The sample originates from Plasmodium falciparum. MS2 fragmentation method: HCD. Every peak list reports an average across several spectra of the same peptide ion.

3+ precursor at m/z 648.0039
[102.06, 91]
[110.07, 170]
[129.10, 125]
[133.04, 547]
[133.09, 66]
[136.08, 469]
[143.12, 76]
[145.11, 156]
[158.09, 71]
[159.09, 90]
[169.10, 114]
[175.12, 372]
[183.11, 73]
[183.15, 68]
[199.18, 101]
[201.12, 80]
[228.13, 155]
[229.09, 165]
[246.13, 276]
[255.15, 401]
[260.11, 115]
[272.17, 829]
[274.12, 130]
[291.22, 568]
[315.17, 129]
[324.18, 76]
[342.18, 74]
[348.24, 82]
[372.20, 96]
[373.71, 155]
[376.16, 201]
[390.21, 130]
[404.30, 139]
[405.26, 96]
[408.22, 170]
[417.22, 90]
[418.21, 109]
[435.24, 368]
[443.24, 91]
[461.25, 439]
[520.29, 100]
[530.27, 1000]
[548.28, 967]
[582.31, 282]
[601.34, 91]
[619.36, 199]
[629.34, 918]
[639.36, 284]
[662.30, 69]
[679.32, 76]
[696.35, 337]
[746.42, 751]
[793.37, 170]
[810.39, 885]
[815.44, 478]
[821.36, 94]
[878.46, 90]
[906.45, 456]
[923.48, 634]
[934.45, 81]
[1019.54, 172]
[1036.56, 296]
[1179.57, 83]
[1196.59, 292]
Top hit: [+144.1021]-SGTASVVC[+57.0215]LLNNFYPR
Match probability: 99%
Mods: an iTRAQ 4-plex tag on the N-terminus and carbamidomethylation on C8; Formula: C83[13C]3H136N23[15N]O25S; Share of listed intensity explained: 77%; Bonds covered: 12 of 15; Stretches of unproven order: S1-T3
Peak assignments:
[102.06, 91] "none"
[110.07, 170] "none"
[129.10, 125] "none"
[133.04, 547] "imm. C(cam)"
[133.09, 66] "none"
[136.08, 469] "imm. Y"
[143.12, 76] "none"
[145.11, 156] "intact tag"
[158.09, 71] "y1-NH3+"
[159.09, 90] "none"
[169.10, 114] "none"
[175.12, 372] "y1+"
[183.11, 73] "none"
[183.15, 68] "none"
[199.18, 101] "none"
[201.12, 80] "none"
[228.13, 155] "internal LN"
[229.09, 165] "internal NN"
[246.13, 276] "internal C[+57.0215]L-CO"
[255.15, 401] "y2-NH3+"
[260.11, 115] "internal VC[+57.0215]"
[272.17, 829] "y2+"
[274.12, 130] "internal C[+57.0215]L"
[291.22, 568] "none"
[315.17, 129] "none"
[324.18, 76] "none"
[342.18, 74] "internal LNN"
[348.24, 82] "none"
[372.20, 96] "b3-H2O+"
[373.71, 155] "none"
[376.16, 201] "internal NNF"
[390.21, 130] "b3+"
[404.30, 139] "none"
[405.26, 96] "none"
[408.22, 170] "none"
[417.22, 90] "y3-H2O+"
[418.21, 109] "y3-NH3+"
[435.24, 368] "y3+"
[443.24, 91] "b4-H2O+"
[461.25, 439] "b4+"
[520.29, 100] "a5+"
[530.27, 1000] "b5-H2O+"
[548.28, 967] "b5+"
[582.31, 282] "y4+"
[601.34, 91] "none"
[619.36, 199] "none"
[629.34, 918] "b6-H2O+"
[639.36, 284] "none"
[662.30, 69] "none"
[679.32, 76] "y5-NH3+"
[696.35, 337] "y5+"
[746.42, 751] "b7+"
[793.37, 170] "y6-NH3+"
[810.39, 885] "y6+"
[815.44, 478] "none"
[821.36, 94] "none"
[878.46, 90] "a8+"
[906.45, 456] "b8+"
[923.48, 634] "y7+"
[934.45, 81] "none"
[1019.54, 172] "b9+"
[1036.56, 296] "y8+"
[1179.57, 83] "y9-NH3+"
[1196.59, 292] "y9+"